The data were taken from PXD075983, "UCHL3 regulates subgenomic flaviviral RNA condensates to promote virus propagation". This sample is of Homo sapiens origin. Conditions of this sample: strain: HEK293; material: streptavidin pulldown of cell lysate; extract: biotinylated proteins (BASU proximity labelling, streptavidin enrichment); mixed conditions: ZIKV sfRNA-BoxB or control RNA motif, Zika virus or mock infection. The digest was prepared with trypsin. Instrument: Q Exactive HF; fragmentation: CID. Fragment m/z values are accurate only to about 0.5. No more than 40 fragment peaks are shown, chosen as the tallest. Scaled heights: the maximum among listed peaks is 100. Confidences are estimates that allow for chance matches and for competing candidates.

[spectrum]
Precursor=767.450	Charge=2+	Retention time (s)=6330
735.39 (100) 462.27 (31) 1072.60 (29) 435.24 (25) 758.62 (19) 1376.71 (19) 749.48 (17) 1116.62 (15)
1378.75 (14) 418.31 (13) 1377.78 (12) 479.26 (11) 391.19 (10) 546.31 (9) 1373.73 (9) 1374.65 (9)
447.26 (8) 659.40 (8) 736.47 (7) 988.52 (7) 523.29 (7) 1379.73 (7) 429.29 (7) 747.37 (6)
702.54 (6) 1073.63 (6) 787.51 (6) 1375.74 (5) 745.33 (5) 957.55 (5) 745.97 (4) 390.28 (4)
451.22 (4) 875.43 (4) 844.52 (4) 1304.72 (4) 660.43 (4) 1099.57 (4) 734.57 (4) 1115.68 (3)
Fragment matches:
* 462.27 = y4+
* 747.37 = y7+
* 875.43 = y8+
* 988.52 = y9+
* 1116.62 = y10+
* 418.31 = b1+
* 546.31 = b2+
* 659.40 = b3+
* 787.51 = b4+
* 844.52 = b5+
* 957.55 = b6+
* 1072.60 = b7+
* 429.29 = y8-H2O++
* 1099.57 = y10-NH3+
* 390.28 = a1+
* 758.62 = prec-H2O++
* 660.43 = b3+ isotope
* 1073.63 = b7+ isotope
Leading candidate: (tmtpro)-LQLQGLDLSSR
Match probability: 0.99
Mods: a TMTpro tag on the N-terminus; Intensity explained: 38%; Bonds covered: 7 of 10; Protein: Centromere protein F (CENPF, P49454); Organism: Homo sapiens